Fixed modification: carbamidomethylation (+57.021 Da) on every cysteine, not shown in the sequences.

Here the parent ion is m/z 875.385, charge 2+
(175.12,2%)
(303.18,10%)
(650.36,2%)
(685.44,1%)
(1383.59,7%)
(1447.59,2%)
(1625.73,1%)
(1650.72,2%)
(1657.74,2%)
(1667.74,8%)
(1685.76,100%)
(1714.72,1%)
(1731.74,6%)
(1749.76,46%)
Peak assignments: 175.12 y_1 +R; 303.18 y_3 +GA; 1447.59 b_13; 1383.59 y_13-H2O; 1749.76 p
Putative peptide: YQGGVHYISM(+15.99)ASDGAR + a sodium ion in place of a proton (+21.982 Da) (site open)
Certainty: 0.35
Lower-ranked matches: something unlisted (0.65)

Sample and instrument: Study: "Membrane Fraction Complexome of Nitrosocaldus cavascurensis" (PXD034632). Biological source: Candidatus Nitrosocaldus cavascurensis. Recorded for this sample: material: cell membrane fraction; medium: freshwater medium with 1 mM ammonium chloride and 1 mM pyruvate; setting: bioreactor batch culture at 68 °C, pH 7.0; extract: n-dodecyl-beta-D-maltoside solubilized membrane proteins, blue-native PAGE gel bands. Digest: trypsin. Measured on Q Exactive HF. Charge deconvolution was applied to those fragments whose charge was readable.